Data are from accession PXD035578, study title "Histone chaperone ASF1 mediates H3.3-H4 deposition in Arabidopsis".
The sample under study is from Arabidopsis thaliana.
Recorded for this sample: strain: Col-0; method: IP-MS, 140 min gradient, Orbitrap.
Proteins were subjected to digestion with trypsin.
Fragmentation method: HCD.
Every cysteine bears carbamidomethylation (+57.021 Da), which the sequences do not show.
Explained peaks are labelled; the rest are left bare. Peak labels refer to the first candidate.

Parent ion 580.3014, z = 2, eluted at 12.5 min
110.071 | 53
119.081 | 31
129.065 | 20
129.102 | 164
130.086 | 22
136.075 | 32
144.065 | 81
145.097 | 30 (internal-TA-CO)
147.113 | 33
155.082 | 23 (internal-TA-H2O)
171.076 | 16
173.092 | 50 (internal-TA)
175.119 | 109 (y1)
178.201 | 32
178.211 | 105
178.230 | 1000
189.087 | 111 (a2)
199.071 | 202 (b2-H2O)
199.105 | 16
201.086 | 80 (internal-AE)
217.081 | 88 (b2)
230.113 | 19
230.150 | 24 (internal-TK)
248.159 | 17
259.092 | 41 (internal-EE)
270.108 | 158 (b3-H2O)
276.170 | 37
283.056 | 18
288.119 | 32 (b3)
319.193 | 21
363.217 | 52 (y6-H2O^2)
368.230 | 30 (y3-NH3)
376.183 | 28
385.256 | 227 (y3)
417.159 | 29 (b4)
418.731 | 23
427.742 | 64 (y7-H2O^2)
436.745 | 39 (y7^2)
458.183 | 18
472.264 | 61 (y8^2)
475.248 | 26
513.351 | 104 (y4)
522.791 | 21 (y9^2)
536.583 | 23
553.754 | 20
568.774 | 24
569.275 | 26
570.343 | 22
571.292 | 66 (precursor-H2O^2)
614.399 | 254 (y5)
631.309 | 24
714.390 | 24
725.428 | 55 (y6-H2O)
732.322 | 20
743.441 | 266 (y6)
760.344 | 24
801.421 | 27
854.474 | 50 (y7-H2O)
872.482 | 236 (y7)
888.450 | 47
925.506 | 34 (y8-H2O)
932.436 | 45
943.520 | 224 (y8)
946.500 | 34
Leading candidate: DTAEETKPLR
P(correct): 99%
PTMs: none; Elemental formula: C48H82N14O19; Monoisotopic mass: 1158.5881 Da; Precursor mass error: +0.2 ppm; Backbone bonds with an ion: 8 of 9; Observed mass: 1158.588 Da